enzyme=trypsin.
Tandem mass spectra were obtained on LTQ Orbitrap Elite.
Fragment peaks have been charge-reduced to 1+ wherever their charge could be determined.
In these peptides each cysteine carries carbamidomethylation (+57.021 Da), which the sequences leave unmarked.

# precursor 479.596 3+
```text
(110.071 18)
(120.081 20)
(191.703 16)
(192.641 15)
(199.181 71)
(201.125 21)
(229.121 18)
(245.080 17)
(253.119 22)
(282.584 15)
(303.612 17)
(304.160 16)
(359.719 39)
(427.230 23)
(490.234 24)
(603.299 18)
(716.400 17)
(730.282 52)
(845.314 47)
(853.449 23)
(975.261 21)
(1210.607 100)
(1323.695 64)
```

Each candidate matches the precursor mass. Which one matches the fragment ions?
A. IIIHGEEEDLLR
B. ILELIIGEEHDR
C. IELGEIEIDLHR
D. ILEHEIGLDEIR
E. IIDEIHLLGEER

Choice E, IIDEIHLLGEER. b and y ion matches: 2 for A, 2 for B, 1 for C, 2 for D and 8 for E.

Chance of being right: 0.99
Labelled peaks: 1210.607: y10 | 199.181: a2 | 1323.695: y11 | 490.234: y4 | 427.230: y7²⁺ | 853.449: y7 | 201.125: int ID-CO | 603.299: y5 | 110.071: immonium H | 229.121: int ID | 716.400: y6 | 304.160: y2